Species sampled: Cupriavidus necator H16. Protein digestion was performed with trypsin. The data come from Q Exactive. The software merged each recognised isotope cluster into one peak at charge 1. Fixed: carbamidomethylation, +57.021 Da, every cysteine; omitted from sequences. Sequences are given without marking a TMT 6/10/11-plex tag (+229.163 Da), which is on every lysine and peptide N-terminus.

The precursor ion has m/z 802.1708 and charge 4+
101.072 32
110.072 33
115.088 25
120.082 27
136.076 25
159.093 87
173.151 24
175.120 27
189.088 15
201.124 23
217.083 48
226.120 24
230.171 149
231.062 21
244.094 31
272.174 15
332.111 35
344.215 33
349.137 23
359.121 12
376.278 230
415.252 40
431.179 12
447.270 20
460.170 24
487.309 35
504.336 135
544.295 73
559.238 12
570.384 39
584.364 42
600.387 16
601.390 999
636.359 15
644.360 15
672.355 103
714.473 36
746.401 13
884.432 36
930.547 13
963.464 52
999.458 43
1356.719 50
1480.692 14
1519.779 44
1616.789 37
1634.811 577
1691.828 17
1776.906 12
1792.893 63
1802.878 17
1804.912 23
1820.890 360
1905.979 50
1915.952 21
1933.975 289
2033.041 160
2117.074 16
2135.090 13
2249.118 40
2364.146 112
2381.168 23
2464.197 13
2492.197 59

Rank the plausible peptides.
NAEQPDDKYDWIVTDDQLPQK - 99%

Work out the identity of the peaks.
immonium Q: 101.07
immonium Y: 136.08
immonium W: 159.09
int. TD-CO: 189.09
int. VT: 201.12
int. TD: 217.08
int. QP: 226.12
whole tag: 230.17
int. DD: 231.06
int. DQ: 244.09
int. TDD: 332.11
b1: 344.22
int. DDQ: 359.12
y1: 376.28
b2: 415.25
int. VTDD: 431.18
int. TDDQ: 460.17
y2-NH3: 487.31
y2: 504.34
b3: 544.30
y3-NH3: 584.36
y3: 601.39
int. DKY: 636.36
a4: 644.36
b4: 672.36
y4: 714.47
b6: 884.43
int. PDDKYD: 963.46
b7: 999.46
b8: 1356.72
b9: 1519.78
b10-H2O: 1616.79
b10: 1634.81
a11: 1792.89
b11-H2O: 1802.88
b11: 1820.89
a12: 1905.98
b12-H2O: 1915.95
b12: 1933.98
b13: 2033.04
b14-NH3: 2117.07
b15: 2249.12
b16: 2364.15
a17: 2464.20
b17: 2492.20

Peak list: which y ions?
y1, y2, y3 and y4.

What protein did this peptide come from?
Asparaginase (ansA, Q0KAG0), residues 329 to 349.